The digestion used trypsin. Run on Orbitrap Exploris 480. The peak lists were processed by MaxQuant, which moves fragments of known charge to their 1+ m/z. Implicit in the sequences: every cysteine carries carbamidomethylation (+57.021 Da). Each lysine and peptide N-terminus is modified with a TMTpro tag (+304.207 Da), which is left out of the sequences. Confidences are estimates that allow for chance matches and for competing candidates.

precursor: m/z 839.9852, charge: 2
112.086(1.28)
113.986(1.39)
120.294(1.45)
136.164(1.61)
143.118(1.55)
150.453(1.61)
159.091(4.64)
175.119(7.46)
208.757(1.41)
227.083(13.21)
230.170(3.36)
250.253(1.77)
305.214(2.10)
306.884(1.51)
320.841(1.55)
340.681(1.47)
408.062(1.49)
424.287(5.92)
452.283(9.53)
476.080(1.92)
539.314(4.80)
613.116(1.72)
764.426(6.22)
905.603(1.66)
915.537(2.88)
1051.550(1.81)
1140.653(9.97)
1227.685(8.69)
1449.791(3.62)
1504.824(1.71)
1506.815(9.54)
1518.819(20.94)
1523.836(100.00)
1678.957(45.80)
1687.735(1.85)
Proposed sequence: FSPQWTVLAGLR (prob. 90%)
Modified residues: only the fixed ones
Error: +1.9 ppm
Share of listed intensity explained: 39%
Bond coverage: 5 of 11
What each peak is:
112.086 immonium R-NH3
159.091 immonium W
175.119 y1
305.214 cleaved tag
424.287 a1
452.283 b1
539.314 b2
764.426 b4
915.537 y8
1051.550 b6
1140.653 y10
1227.685 y11
1678.957 p